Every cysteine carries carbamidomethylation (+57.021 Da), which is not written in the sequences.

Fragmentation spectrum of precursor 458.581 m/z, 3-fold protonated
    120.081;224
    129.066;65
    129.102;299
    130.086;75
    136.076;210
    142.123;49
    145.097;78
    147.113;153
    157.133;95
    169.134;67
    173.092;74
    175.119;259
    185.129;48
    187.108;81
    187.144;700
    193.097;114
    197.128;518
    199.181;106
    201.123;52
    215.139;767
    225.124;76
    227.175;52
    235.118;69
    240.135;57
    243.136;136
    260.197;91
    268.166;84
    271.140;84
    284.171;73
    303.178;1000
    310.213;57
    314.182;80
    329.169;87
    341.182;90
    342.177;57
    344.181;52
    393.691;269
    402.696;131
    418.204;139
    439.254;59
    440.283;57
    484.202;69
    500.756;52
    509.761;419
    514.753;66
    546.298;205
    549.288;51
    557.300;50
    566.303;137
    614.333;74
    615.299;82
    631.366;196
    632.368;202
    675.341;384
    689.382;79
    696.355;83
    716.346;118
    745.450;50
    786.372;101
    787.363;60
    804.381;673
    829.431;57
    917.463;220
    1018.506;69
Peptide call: ELLTLEEKDQR
Match confidence: firm, 99%
Not ruled out: none
PTMs: none | Calculated monoisotopic mass: 1372.7198 Da | Intensity explained: 54% | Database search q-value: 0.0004 | Precursor neutral mass: 1372.721 Da | Order taken from the database: E1-L2
Fragment matches: {"y1": 175.119, "y2": 303.178, "y3": 418.204, "y4": 546.298, "y5": 675.341, "y6": 804.381, "y6^2": 402.696, "y7": 917.463, "y8": 1018.506, "y8^2": 509.761, "y9^2": 566.303, "b2": 243.136, "y5-H2O^2": 329.169, "y6-H2O": 786.372, "y6-NH3": 787.363, "y6-H2O^2": 393.691, "y8-H2O^2": 500.756, "y9-H2O^2": 557.300, "y10-NH3^2": 614.333, "b2-H2O": 225.124, "b4-H2O": 439.254, "a2": 215.139, "int. LL-CO": 199.181, "int. LL": 227.175, "int. TLE": 344.181}

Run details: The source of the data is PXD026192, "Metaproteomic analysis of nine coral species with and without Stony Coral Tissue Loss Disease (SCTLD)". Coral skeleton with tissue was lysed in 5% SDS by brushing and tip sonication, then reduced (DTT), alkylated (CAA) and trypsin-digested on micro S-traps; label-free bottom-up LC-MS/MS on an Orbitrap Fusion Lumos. Experimental condition: organism: Dichocoenia stokesii; material: coral nubbin (tissue with skeleton). Digested with trypsin. Mass spectrometer used: Orbitrap Fusion Lumos.